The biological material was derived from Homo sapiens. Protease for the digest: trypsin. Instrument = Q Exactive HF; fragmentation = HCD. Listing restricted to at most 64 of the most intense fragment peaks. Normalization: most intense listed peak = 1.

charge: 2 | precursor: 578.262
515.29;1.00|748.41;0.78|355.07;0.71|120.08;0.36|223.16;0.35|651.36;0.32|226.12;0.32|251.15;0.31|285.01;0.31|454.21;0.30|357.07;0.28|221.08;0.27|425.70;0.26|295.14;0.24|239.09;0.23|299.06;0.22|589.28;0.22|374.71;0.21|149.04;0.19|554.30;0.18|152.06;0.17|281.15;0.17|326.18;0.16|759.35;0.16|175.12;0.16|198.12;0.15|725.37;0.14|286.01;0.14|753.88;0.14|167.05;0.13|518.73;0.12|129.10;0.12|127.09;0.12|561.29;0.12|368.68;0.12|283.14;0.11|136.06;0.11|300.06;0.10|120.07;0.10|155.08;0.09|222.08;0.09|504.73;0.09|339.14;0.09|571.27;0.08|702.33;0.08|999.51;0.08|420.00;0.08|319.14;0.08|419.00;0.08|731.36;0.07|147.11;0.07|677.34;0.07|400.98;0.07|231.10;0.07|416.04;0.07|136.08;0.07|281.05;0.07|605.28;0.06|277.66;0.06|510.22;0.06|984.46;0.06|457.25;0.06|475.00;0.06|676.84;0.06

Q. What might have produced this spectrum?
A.
  HLNSHFNGET - 99%

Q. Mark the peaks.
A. 120.07 is y1, 120.08 is F immonium, 223.16 is a2, 231.10 is y2-18, 251.15 is b2, 295.14 is b5^2+, 319.14 is int(FNG), 339.14 is int(NSH), 368.68 is b6^2+, 425.70 is b7^2+, 454.21 is b8^2+, 510.22 is b9-17^2+, 518.73 is b9^2+, 561.29 is a5, 571.27 is b5-18, 589.28 is b5

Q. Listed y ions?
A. y1.

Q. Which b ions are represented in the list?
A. b2, b5, b6, b7, b8 and b9.

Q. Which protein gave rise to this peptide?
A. TRAF family member-associated NF-kappa-B activator (TANK, Q92844), residues 416 to 425.

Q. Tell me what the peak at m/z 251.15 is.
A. Identity of m/z 251.15: b2 - the first 2 residues (HL), charge 1+.